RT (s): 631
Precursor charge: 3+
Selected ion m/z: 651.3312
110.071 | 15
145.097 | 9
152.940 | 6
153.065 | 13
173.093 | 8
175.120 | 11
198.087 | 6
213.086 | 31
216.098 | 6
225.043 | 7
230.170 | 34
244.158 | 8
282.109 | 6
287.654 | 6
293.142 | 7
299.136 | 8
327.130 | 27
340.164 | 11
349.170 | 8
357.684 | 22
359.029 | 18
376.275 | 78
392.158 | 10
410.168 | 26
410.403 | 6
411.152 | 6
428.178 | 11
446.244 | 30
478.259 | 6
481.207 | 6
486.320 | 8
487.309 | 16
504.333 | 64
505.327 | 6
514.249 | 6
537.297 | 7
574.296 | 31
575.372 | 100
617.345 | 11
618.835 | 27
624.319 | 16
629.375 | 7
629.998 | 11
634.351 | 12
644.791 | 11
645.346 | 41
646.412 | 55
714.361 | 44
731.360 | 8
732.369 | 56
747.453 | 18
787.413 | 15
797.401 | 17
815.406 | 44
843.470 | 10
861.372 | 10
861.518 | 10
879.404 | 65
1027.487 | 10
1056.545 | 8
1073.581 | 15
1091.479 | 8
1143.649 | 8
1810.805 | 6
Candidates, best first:
* [TMT6plex]-TDQASM[Oxidation]PDNTAAQK[TMT6plex] | 0.99
Molecular formula: C74[13C]8H136N20[15N]2O30S
Precursor error: -0.2 ppm
Explained intensity: 71%
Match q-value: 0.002
Neutral mass: 1950.972 Da
Cleavage: one end was not made by the enzyme
Interpreted peaks: 376.28 y1, 504.33 y2, 575.37 y3, 646.41 y4, 747.45 y5, 1073.58 y8, 537.30 y8(2+), 446.24 b2, 574.30 b3, 645.35 b4, 732.37 b5, 879.40 b6, 1091.48 b8, 486.32 y2-H2O, 487.31 y2-NH3, 244.16 y2-NH3(2+), 629.38 y4-NH3, 1056.55 y8-NH3, 714.36 b5-H2O, 815.41 b6-CH4SO, 1027.49 b8-CH4SO, 617.35 a4, 630.00 p-CH4SO(3+), 145.10 internal TA-CO, 173.09 internal TA, 198.09 internal NT-H2O, 213.09 internal PD, 216.10 internal NT, 327.13 internal PDN, 428.18 internal PDNT, 230.17 intact tag

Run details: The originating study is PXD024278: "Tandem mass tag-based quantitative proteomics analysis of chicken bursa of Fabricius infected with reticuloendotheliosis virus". Source species: Gallus gallus. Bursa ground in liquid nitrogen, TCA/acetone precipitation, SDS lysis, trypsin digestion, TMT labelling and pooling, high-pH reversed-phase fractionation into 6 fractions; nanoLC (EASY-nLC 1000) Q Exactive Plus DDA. Experimental condition: strain: specific-pathogen-free chicken; material: bursa of Fabricius; fraction: 5. Peptides were generated by digestion with trypsin. Instrument = Q Exactive Plus; fragmentation = HCD.